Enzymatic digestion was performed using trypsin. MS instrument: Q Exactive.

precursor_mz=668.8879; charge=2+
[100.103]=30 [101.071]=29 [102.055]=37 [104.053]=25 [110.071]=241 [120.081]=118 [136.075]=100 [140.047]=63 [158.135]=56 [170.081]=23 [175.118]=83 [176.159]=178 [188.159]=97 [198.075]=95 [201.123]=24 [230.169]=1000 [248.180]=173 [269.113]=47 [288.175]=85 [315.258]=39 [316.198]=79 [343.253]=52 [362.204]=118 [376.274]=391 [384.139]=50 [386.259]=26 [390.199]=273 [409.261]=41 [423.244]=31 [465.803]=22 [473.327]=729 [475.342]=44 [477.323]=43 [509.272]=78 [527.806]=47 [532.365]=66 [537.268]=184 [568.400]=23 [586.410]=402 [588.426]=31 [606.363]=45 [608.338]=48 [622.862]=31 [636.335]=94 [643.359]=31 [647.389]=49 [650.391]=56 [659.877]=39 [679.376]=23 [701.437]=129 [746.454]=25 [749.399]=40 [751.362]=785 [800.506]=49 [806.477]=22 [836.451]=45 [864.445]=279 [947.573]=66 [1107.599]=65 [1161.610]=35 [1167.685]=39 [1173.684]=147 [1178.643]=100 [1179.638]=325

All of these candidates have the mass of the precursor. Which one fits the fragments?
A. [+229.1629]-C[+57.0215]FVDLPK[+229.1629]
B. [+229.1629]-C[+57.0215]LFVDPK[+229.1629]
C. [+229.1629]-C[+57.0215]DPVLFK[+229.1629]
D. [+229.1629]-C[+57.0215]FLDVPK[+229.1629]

Best fit: A

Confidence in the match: confident
Identified fragments: 120.081 [immonium F]; 230.169 [whole tag]; 362.204 [a1+]; 376.274 [y1+]; 390.199 [b1+]; 473.327 [y2+]; 509.272 [a2+]; 537.268 [b2+]; 568.400 [y3-H2O+]; 586.410 [y3+]; 608.338 [a3+]; 636.335 [b3+]; 659.877 [parent-H2O++]; 701.437 [y4+]; 751.362 [b4+]; 800.506 [y5+]; 836.451 [a5+]; 864.445 [b5+]; 947.573 [y6+]